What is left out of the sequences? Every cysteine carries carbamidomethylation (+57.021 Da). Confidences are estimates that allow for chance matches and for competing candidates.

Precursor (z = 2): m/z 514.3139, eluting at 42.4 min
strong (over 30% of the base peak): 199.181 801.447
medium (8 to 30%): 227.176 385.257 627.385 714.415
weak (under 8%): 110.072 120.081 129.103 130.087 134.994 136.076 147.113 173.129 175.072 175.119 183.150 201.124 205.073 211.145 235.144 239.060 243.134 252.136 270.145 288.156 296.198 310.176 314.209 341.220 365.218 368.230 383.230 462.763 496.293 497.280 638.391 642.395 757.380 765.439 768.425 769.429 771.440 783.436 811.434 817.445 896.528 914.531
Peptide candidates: {"LLSSIEPLR": "99%"}
Modifications: none
Chemical formula: C46H82N12O14
Theoretical neutral mass: 1026.6073 Da
Precursor mass error: +5.7 ppm
Source protein: Cytoplasmic tyrosine-protein kinase BMX (BMX, P51813)
Measured neutral mass: 1026.613 Da
Order not shown by the fragments: I5-E6, P7-L8
Peak identities: {"175.119": "y1+", "385.257": "y3+", "627.385": "y5+", "714.415": "y6+", "801.447": "y7+", "914.531": "y8+", "227.176": "b2+", "314.209": "b3+", "368.230": "y3-NH3+", "496.293": "y4-H2O+", "783.436": "y7-H2O+", "896.528": "y8-H2O+", "296.198": "b3-H2O+", "383.230": "b4-H2O+", "199.181": "a2+", "173.129": "internal LS-CO", "175.072": "internal SS", "183.150": "internal PL-CO", "201.124": "internal LS", "211.145": "internal PL", "243.134": "internal IE", "270.145": "internal LSS-H2O", "288.156": "internal LSS"}

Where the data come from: The sample originates from Homo sapiens. Fragmentation technique: HCD.